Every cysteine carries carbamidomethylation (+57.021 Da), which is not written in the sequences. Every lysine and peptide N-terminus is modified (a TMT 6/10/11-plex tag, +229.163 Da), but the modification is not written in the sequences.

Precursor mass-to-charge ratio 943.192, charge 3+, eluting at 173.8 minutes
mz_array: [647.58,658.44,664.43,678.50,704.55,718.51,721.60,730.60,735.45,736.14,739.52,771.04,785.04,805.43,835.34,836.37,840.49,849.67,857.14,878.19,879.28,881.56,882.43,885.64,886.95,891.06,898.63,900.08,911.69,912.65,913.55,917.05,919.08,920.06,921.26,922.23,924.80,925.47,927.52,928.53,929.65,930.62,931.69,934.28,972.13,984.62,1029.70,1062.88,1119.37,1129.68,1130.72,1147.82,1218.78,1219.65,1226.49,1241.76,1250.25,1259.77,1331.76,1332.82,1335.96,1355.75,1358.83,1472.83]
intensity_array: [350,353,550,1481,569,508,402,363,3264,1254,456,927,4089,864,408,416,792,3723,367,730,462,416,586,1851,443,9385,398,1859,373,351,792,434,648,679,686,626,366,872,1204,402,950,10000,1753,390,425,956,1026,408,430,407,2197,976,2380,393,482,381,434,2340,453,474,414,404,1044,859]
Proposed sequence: VALSGLDVYAHNVETVPELQSK 99%
PTMs: only the fixed ones
Molecular formula: C121[13C]8H209N29[15N]2O39
Intensity explained: 71%
Protein: Lipoyl synthase, mitochondrial (LIAS, O43766)
Location: 226-247
Protein's organism: Homo sapiens
Measured neutral mass: 2826.554 Da
Interpreted peaks: b11^2 = 678.50, y4 = 704.55, b12^2 = 735.45, b13^2 = 785.04, y12^2 = 805.43, b14^2 = 849.67, b7 = 885.64, b15-H2O^2 = 891.06, b15^2 = 900.08, y6 = 930.62, y6 M+1 = 931.69, y15^2 = 972.13, b8 = 984.62, y7 = 1029.70, b9-H2O = 1129.68, y8 = 1130.72, b9 = 1147.82, b10 = 1218.78, b10 M+1 = 1219.65, y21^2 = 1250.25, y9 = 1259.77, b11 = 1355.75, y10 = 1358.83, y11 = 1472.83

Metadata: Biological source: Homo sapiens. Enzyme: trypsin. Instrument: Orbitrap Fusion Lumos (fragmentation by CID). Fragment masses are of low resolution, good to about 0.5 m/z.